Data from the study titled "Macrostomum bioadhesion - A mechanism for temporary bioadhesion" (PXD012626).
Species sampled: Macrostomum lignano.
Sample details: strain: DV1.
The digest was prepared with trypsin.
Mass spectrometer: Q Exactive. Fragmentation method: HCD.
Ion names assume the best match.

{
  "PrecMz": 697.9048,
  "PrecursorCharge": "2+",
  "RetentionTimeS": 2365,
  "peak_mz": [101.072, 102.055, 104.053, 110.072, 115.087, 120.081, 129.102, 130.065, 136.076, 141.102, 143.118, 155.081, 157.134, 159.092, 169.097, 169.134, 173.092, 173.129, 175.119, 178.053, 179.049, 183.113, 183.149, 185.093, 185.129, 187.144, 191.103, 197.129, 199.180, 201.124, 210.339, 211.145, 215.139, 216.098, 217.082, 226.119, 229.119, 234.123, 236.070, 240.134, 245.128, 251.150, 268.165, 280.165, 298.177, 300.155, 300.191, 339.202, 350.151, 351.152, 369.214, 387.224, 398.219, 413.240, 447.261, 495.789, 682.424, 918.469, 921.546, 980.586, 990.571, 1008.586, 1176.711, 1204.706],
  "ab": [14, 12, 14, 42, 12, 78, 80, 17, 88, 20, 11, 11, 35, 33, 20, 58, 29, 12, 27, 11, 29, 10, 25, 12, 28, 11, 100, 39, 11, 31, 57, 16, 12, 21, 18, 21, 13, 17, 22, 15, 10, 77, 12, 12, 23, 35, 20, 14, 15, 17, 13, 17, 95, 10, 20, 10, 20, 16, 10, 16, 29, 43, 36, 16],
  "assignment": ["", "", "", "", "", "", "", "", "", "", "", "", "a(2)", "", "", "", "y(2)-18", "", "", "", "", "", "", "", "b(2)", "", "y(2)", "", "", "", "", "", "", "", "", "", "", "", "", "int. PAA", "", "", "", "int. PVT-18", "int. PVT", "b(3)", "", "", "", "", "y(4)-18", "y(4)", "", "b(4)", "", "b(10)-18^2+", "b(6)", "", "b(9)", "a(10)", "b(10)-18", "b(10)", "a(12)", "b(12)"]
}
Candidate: LADLLRPAASPVTA (secure)
Mods: none; Formula: C62H107N17O19; Calculated mass: 1393.7929 Da; Precursor error: +1.5 ppm; Cleavages seen: 7 of 13; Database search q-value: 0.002; Measured neutral mass: 1393.795 Da; Stretches of unproven order: L1-A2, L5-R6, P7-A9, P11-V12, T13-A14